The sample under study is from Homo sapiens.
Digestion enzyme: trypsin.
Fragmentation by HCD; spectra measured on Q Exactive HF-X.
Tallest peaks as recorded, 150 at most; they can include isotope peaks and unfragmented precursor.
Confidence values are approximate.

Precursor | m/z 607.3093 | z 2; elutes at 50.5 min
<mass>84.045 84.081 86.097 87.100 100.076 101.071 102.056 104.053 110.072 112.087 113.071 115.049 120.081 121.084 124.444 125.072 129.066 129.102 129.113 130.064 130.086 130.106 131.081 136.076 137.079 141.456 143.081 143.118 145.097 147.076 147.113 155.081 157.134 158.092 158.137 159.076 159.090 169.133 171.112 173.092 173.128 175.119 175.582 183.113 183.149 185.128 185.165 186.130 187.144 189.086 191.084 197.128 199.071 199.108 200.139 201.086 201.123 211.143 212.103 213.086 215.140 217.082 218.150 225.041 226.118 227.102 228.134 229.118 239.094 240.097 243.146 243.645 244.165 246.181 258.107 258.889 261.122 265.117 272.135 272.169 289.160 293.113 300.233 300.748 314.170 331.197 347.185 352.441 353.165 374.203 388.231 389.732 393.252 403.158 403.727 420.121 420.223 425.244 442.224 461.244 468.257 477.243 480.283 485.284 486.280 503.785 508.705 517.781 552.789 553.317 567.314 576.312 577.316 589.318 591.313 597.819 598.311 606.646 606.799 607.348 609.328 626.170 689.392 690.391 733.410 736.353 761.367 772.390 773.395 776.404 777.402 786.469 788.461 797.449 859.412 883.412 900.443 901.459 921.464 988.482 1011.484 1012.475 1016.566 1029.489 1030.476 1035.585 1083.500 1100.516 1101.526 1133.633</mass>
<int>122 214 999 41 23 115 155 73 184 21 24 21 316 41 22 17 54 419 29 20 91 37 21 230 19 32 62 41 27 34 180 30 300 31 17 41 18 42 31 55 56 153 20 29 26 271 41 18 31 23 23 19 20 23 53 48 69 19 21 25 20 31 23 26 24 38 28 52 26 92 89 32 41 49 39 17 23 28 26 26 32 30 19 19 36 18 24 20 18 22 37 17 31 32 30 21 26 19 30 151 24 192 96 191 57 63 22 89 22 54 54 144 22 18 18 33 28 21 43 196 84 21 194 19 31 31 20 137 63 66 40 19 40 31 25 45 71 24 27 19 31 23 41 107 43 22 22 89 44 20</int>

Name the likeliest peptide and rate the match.
LAEQYESFVK (99%)

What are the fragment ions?
y1 +K 147.113
y2 +V 246.181
y3 +F 393.252
y4 +S 480.283
y5 +E 609.328
y6 +Y 772.390
y7 +Q 900.443
y8 +E 1029.489
y9 +A 1100.516
b2 +LA 185.128
b3 +E 314.170
b4 +Q 442.224
y1-H2O 129.102
y1-NH3 130.086
y5-H2O 591.313
y7-NH3 883.412
y8-H2O 1011.484
y8-NH3 1012.475
y9-NH3 1083.500
a2 157.134
precursor-H2O 2+ 598.311
immonium E-H2O 84.045
immonium K-NH3 84.081
immonium L/I 86.097
immonium Q 101.071
immonium E 102.056
immonium F 120.081
immonium Y 136.076
immonium L/I M+1 87.100
immonium F M+1 121.084
immonium Y M+1 137.079
a2 M+1 158.137
b2 M+1 186.130
y6 M+1 773.395
y9 M+1 1101.526

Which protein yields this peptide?
Akirin-1 (AKIRIN1, Q9H9L7), residues 164 to 173.